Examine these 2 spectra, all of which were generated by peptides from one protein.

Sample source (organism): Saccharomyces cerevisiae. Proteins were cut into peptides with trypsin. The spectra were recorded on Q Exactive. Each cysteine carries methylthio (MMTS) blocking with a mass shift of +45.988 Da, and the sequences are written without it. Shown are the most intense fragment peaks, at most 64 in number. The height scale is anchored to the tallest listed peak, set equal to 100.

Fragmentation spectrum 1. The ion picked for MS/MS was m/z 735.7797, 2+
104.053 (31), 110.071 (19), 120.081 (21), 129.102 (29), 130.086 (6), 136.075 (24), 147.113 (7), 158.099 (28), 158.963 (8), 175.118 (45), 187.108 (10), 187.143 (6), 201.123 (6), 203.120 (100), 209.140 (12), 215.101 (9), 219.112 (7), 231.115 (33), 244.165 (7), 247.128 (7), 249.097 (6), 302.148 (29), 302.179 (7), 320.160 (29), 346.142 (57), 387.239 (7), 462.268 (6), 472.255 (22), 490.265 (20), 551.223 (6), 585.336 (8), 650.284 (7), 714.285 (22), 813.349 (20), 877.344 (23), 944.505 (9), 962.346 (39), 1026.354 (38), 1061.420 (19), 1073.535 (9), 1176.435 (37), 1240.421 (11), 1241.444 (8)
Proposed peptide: MVDVCYYNM[Oxidation]DR
Probability: 0.99
Ion assignments:
M immonium 104.05
Y immonium 136.08
y1+ 175.12
internal VD-CO 187.11
a2+ 203.12
internal VD 215.10
b2+ 231.12
b3+ 346.14
y4+ 551.22
y5-CH4SO+ 650.28
y5+ 714.29
y6-CH4SO+ 813.35
y6+ 877.34
y7-CH4SO+ 962.35
y7+ 1026.35
y8-CH4SO+ 1061.42
y9-CH4SO+ 1176.44

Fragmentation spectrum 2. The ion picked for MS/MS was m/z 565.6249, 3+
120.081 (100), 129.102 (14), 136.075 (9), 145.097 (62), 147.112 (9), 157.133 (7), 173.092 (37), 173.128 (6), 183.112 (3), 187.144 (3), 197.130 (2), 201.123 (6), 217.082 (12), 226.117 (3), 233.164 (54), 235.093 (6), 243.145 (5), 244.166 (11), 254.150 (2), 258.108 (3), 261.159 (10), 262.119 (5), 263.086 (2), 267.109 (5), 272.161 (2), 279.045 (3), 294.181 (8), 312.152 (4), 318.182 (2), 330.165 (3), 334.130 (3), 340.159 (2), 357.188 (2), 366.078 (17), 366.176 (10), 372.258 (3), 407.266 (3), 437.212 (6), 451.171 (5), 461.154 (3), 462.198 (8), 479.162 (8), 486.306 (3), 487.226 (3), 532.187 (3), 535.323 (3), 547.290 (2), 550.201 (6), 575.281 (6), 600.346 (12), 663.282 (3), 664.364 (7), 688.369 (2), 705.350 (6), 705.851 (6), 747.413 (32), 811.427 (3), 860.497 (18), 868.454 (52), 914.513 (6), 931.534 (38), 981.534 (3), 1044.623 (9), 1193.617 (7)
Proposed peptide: TALSECIAIFNNKPK
Probability: 0.99
Ion assignments:
F immonium 120.08
y1-H2O+ 129.10
a2+ 145.10
y1+ 147.11
b2+ 173.09
internal LS-CO 173.13
internal LS-H2O 183.11
internal LS 201.12
internal SE 217.08
internal IF-CO 233.16
internal CI-CO 235.09
internal NK 243.15
y2+ 244.17
internal ALS-H2O 254.15
internal IF 261.16
internal FN 262.12
internal CI 263.09
internal ALS 272.16
internal EC 279.05
internal LSE 330.17
internal NNK 357.19
internal SEC 366.08
y3+ 372.26
internal LSEC 479.16
y4+ 486.31
y5+ 600.35
y12++ 705.35
y12++ isotope 705.85
y6+ 747.41
y7+ 860.50
y8-NH3+ 914.51
y8+ 931.53
y9+ 1044.62
y10+ 1193.62

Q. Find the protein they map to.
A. ADP-ribosylation factor guanine nucleotide-exchange factor SEC7 (SEC7, P11075).